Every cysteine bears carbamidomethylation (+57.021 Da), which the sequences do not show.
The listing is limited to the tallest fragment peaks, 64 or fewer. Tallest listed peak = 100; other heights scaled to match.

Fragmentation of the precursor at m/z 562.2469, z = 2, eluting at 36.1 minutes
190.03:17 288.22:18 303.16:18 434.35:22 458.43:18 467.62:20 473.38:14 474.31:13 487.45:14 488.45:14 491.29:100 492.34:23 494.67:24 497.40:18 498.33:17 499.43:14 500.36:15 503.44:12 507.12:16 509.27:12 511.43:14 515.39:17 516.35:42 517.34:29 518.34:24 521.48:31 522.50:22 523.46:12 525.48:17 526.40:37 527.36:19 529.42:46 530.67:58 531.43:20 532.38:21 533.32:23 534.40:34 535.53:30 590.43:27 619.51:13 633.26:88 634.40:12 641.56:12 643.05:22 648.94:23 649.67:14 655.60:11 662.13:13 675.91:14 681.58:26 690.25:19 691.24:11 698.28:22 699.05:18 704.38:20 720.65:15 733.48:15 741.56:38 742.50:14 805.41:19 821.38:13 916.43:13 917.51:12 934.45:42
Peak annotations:
303.16 y2
434.35 y3
491.29 y4
590.43 y5
704.38 y6
805.41 y7
934.45 y8
190.03 b1
534.40 b4
633.26 b5
690.25 b6
821.38 b7
516.35 b4-H2O
492.34 y4 13C
634.40 b5 13C
691.24 b6 13C
Top hit: (ac)-M(ox)ETNVGMQR
Confidence: almost certain
Modified residues: acetylation on the N-terminus and oxidation on M1; Theoretical neutral mass: 1122.4798 Da; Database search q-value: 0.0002; From protein: Putative cytoskeleton associated protein (C4B63_76g22, A0A2V2UYF6); Position in protein: 1-9; Neutral mass: 1122.479 Da

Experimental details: Sample source (organism): Trypanosoma cruzi Dm28c. The study looks for protein interactors of the mRNA export factors TcSub2 and TceIF4AIII in Trypanosoma cruzi, to find new parts of the trypanosome mRNA maturation and export machinery. Each bait purification is paired with a wild-type control purification. The sample: strain: Dm28c; genotype: wild type. Digestion was done with trypsin. The experiment used LTQ Orbitrap XL ETD as its mass spectrometer. Low-resolution MS/MS; allow 0.5 m/z on fragment masses.